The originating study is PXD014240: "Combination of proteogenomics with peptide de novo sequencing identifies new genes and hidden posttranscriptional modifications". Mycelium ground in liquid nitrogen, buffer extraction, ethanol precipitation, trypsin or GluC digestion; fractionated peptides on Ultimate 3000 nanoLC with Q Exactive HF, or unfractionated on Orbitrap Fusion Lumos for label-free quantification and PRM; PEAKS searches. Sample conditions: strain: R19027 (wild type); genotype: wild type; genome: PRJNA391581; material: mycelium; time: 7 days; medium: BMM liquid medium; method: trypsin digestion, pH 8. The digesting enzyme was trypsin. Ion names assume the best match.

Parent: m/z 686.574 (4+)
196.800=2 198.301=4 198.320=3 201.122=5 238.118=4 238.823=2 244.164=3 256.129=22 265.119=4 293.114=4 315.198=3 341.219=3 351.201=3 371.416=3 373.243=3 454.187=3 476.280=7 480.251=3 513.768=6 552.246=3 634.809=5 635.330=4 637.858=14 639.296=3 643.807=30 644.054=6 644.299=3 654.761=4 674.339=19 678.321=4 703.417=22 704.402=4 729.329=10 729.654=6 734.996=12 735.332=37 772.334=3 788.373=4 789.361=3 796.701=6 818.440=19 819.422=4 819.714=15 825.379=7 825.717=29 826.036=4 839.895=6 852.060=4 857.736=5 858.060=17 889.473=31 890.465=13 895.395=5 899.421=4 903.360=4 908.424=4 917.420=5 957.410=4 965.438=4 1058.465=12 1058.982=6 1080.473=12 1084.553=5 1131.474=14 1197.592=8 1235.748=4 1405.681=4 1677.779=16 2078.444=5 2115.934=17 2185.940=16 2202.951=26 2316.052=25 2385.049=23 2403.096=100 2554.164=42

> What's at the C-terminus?
Arginine, written R.

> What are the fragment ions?
y23 at 2403.10, y25-NH3 at 2554.16, y8 at 889.47, y21 at 2202.95, y22 at 2316.05, y23-H2O at 2385.05, int. PAS at 256.13, y6 at 703.42, y7 at 818.44, y20 at 2115.93, y21-NH3 at 2185.94, y16 at 1677.78, y20++ at 1058.47, y21+++ at 735.00, b15-H2O++ at 729.33, y11 at 1197.59, y4 at 476.28, y24+++ at 825.38, y9++ at 513.77, int. SL at 201.12, y25+++ at 857.74, y12++ at 634.81, y17-NH3++ at 899.42, y18++ at 965.44, int. PAS-H2O at 238.12, y13 at 1405.68

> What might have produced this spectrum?
ATPASLSGEDHTNGHANGHADNLSTLR (prob. 99%)